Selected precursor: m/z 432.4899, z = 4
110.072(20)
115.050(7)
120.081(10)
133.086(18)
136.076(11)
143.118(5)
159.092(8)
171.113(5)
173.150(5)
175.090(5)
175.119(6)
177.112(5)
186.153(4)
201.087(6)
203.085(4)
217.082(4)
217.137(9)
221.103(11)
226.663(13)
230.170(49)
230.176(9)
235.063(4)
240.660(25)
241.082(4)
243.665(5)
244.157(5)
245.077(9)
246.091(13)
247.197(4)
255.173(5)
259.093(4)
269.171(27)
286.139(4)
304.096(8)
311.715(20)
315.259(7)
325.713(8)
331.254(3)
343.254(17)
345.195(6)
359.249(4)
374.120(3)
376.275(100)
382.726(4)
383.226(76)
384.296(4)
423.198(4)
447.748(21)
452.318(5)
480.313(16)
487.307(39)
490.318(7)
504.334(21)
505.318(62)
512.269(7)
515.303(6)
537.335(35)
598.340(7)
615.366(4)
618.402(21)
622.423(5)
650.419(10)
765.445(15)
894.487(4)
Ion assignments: 376.275: y1; 504.334: y2; 343.254: b1; 480.313: b2; 240.660: b2++; 537.335: b3; 269.171: b3++; 650.419: b4; 325.713: b4++; 765.445: b5; 383.226: b5++; 894.487: b6; 447.748: b6++; 512.269: b7++; 359.249: y1-NH3; 487.307: y2-NH3; 244.157: y2-NH3++; 615.366: y3-H2O; 315.259: a1; 452.318: a2; 622.423: a4; 143.118: int GL-CO; 171.113: int GL; 201.087: int EA; 217.082: int DE-CO; 241.082: int EE-H2O; 245.077: int DE; 259.093: int EE; 286.139: int GLD; 374.120: int DEE; 423.198: int HGLD; 110.072: H immonium; 230.170: tag ion
Peptide: [TMT6plex]-LHGLDEEAEQK[TMT6plex]
Reliability: confident, 99%
Alternative assignments: none
Formula: C69[13C]8H125N17[15N]2O25 | Calculated monoisotopic mass: 1725.9303 Da | Mass error: +0.1 ppm | Matched intensity: 65% | Cleavages seen: 9 of 10 | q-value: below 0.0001 | Source protein: DNA replication licensing factor MCM4 (MCM4, P33991) | Organism: Homo sapiens | Residues whose order the peaks leave open: A8-E9

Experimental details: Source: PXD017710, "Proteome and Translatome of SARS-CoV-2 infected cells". Sampled organism(s): Homo sapiens. Experimental condition: run type: fraction series; material: cells; fraction: 2. The proteins had been digested by trypsin. Run on Q Exactive HF, fragmented with HCD.